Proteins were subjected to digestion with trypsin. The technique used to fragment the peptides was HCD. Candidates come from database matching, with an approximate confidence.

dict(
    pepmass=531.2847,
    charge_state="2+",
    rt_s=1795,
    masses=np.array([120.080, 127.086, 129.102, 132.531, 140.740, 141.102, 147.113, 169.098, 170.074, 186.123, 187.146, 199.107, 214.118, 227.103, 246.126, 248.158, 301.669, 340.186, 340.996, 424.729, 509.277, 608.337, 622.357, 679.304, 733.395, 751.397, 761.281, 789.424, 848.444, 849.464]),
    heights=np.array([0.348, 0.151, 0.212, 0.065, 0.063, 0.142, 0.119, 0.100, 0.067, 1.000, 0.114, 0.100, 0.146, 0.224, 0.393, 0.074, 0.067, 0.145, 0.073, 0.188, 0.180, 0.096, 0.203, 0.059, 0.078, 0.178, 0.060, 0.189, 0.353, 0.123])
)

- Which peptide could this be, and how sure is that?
  1. NVPEIFNTK (confidence 0.99)

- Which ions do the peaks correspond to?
  m/z 120.080: Imm-F
m/z 129.102: y_1-H2O
m/z 147.113: y_1
m/z 186.123: a_2
m/z 199.107: internal-PE-CO
m/z 214.118: b_2
m/z 227.103: internal-PE
m/z 248.158: y_2
m/z 340.186: internal-PEI
m/z 424.729: y_7(2+)
m/z 509.277: y_4
m/z 622.357: y_5
m/z 733.395: y_6-H2O
m/z 751.397: y_6
m/z 848.444: y_7